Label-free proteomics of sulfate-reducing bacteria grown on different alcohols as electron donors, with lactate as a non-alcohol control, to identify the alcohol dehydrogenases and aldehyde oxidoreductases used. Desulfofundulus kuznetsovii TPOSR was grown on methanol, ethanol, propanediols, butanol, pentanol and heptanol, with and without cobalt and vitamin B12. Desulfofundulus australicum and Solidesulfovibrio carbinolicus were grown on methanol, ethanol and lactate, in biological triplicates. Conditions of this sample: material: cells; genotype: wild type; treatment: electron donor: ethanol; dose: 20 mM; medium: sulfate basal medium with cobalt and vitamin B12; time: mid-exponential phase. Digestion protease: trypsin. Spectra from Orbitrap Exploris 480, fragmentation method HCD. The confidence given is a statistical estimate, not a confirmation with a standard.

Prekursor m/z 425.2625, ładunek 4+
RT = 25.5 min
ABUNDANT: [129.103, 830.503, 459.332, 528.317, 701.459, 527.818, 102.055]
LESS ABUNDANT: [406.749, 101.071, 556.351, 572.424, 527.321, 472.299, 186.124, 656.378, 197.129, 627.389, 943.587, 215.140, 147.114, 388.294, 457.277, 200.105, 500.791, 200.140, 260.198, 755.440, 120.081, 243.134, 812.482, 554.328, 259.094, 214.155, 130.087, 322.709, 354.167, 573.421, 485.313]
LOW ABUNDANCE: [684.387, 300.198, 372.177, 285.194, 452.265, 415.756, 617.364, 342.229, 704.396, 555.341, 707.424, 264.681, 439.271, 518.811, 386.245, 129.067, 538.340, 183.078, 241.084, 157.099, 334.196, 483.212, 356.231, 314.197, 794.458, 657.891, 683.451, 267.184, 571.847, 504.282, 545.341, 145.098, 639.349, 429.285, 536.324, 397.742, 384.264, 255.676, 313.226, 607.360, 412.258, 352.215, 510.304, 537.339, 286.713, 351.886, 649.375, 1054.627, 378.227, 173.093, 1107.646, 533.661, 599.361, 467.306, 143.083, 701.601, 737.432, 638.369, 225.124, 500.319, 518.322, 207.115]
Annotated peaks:
147.114	y1
260.198	y2
388.294	y3
459.332	y4
572.424	y5
286.713	y5²⁺
701.459	y6
830.503	y7
415.756	y7²⁺
943.587	y8
472.299	y8²⁺
536.324	y9²⁺
571.847	y10²⁺
607.360	y11²⁺
657.891	y12²⁺
707.424	y13²⁺
533.661	y15³⁺
157.099	b2
285.194	b3
384.264	b4
485.313	b5
556.351	b6
627.389	b7
314.197	b7²⁺
755.440	b8
378.227	b8²⁺
130.087	y1-NH3
683.451	y6-H2O
342.229	y6-H2O²⁺
812.482	y7-H2O
406.749	y7-H2O²⁺
1054.627	y9-NH3
527.321	y9-H2O²⁺
527.818	y9-NH3²⁺
649.375	y12-NH3²⁺
267.184	b3-H2O
467.306	b5-H2O
538.340	b6-H2O
737.432	b8-H2O
129.103	a2
143.083	internal-AA
145.098	internal-TA-CO
173.093	internal-TA
186.124	internal-GK
200.105	internal-AQ
200.140	internal-AK
215.140	internal-IE-CO
225.124	internal-IE-H2O
241.084	internal-EE-H2O
243.134	internal-IE
259.094	internal-EE
313.226	internal-IAK
354.167	internal-IEE-H2O
372.177	internal-IEE
386.245	internal-GKVT
101.071	Q immonium
102.055	E immonium
528.317	y9-NH3²⁺ isotope
Leading candidate: VGKVTAAQIEEIAKLK
Posterior probability: 0.99
Alternatives: none
Mods: none | Error: +7.2 ppm | Cleavages seen: 15 of 15 | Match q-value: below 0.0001 | From protein: Large ribosomal subunit protein uL11 (rplK, A0A4P6HJY7) | Residues the ladder does not order: none